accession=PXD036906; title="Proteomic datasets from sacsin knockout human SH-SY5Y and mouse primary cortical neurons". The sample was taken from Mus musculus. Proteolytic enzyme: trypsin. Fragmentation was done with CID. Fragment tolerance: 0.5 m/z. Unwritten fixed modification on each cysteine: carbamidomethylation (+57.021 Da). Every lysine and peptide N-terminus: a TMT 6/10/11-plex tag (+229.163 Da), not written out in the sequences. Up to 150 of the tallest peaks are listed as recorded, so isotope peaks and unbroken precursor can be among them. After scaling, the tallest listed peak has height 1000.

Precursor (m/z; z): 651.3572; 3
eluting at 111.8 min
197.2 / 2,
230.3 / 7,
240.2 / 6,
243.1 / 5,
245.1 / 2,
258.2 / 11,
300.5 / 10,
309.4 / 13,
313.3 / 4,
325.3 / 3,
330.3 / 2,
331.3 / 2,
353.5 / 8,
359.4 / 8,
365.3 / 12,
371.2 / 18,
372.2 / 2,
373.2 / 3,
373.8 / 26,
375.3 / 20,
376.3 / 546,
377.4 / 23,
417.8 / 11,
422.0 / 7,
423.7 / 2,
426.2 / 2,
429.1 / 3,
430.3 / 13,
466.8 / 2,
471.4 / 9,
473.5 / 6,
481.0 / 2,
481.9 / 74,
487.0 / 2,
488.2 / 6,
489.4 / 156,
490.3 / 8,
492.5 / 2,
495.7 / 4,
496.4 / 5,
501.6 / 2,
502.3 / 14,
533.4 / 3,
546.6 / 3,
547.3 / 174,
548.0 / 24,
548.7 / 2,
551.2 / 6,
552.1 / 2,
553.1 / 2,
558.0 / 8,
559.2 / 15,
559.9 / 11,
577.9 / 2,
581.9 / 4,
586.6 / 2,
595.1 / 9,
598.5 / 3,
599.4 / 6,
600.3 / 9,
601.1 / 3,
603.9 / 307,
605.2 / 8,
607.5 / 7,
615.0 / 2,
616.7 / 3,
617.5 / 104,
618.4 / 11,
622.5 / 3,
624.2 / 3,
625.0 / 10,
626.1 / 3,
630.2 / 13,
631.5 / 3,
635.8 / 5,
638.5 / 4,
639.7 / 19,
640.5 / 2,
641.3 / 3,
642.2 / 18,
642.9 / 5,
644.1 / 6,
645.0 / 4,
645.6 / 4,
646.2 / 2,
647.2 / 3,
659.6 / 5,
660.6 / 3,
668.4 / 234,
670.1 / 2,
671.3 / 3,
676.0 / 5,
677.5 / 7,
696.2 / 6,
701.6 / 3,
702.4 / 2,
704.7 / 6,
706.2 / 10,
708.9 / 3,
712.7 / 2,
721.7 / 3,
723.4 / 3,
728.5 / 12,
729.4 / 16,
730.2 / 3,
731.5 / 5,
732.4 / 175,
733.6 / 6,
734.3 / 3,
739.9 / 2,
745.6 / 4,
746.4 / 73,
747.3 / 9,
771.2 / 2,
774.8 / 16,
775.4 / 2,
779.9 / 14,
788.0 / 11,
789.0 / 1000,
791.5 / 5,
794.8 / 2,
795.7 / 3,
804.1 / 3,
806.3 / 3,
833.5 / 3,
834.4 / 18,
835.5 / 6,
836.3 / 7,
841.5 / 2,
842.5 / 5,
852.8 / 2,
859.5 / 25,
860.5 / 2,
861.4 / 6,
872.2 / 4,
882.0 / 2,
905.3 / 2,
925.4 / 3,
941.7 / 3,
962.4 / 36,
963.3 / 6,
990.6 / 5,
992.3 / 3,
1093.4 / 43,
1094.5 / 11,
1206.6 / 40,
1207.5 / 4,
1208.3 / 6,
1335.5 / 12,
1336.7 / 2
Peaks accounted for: 373.8 is y4++, 376.3 is y1, 377.4 is y1 iso1, 481.9 is b6++, 489.4 is y2, 490.3 is y2 iso1, 547.3 is b7++, 603.9 is b8++, 617.5 is y3, 618.4 is y3 iso1, 668.4 is b9++, 732.4 is b10++, 746.4 is y4, 747.3 is y4 iso1, 789.0 is b11++, 859.5 is y5, 860.5 is y5 iso1, 962.4 is b6, 963.3 is b6 iso1, 1093.4 is b7, 1094.5 is b7 iso1, 1206.6 is b8, 1207.5 is b8 iso1
Match: EAEFQQMLEQLK
Match probability: 0.99
Also possible: none close
Molecular formula: C81[13C]8H144N18[15N]2O26S
Precursor mass error: +0.4 ppm
Intensity explained: 81%